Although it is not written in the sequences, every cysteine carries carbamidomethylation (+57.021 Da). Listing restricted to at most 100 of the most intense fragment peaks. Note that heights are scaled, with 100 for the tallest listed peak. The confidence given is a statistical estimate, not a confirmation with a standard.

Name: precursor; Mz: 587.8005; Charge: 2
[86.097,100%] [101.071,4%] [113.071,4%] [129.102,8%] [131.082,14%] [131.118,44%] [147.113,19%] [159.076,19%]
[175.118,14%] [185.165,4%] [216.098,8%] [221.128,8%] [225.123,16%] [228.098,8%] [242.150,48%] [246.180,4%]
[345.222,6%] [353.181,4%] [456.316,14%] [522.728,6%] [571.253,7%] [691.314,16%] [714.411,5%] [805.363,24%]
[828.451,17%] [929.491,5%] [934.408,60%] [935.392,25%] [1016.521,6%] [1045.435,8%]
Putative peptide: ASSTNEEPLVK
Conf.: almost certain, 99%
Modified residues: none | Chemical formula: C49H83N13O20 | Monoisotopic mass: 1173.5877 Da | Error: -1.1 ppm | Explained intensity: 41% | Bond coverage: 6 of 10 | Protein match: Aminomethyltransferase (GDCT, B8C809) | Location: 28-38 | Neutral mass: 1173.586 Da | Specificity: one end was not made by the enzyme
Peak identities:
y1 +K: 147.11
y2 +V: 246.18
y4 +PL: 456.32
y7 +NEE: 828.45
y8 +T: 929.49
y9 +S: 1016.52
b2 +AS: 159.08
y1-H2O: 129.10
b3-H2O: 228.10
a2: 131.08
immonium L/I: 86.10

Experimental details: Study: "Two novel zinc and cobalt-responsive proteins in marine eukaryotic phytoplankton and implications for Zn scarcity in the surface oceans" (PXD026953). The sample: organism: Thalassiosira pseudonana; strain: CCMP1335; material: whole cells; treatment: zinc added (no cobalt); time: log phase; medium: EDTA-buffered trace metal seawater medium. Protease for the digest: trypsin. What were the spectra measured on? Q Exactive.